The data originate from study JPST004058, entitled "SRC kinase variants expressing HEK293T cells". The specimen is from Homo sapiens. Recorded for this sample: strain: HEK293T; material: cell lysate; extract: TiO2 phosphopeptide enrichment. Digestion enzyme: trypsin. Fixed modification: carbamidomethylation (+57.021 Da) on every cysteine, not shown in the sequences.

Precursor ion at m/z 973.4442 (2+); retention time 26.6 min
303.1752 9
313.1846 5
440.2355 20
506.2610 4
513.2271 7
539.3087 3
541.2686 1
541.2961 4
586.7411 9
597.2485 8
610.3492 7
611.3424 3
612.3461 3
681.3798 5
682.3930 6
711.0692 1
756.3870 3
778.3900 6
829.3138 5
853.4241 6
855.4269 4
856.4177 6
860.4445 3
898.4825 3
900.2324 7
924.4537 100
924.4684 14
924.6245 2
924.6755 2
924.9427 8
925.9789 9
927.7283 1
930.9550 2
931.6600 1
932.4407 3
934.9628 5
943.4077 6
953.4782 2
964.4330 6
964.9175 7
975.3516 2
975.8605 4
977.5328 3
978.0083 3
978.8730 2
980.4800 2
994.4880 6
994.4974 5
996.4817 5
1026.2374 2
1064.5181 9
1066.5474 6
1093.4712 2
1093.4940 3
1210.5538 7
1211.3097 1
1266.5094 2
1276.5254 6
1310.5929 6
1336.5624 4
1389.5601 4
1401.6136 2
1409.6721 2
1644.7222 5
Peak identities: y2 = 303.18, y3 = 440.24, y4 = 539.31, y5 = 610.35, y6 = 681.38, y8 = 853.42, y12 = 1276.53, b3 = 313.18, b5 = 541.30, b8 = 855.43, b10 = 1093.47, b13 = 1336.56, y7-H2O = 778.39, y11-H3PO4 = 1064.52, b14-H2O = 1389.56, p-H3PO4(2+) = 924.45, p-H2O(2+) = 964.43, p-NH3(2+) = 964.92
Peptide: ALQDLENAAS[Phospho]GDAAVHQR (98%)
PTMs: phosphorylation on S10; Chemical formula: C76H125N26O32P; Mass error: +2.4 ppm; Share of listed intensity explained: 52%; From protein: Regulation of nuclear pre-mRNA domain-containing protein 1A (RPRD1A, Q96P16); Protein positions: 169-186; Organism: Homo sapiens; Measured neutral mass: 1944.874 Da; Residues whose order the peaks leave open: A1-Q3, D4-L5, N7-A8, A9-S10, G11-D12, Q17-R18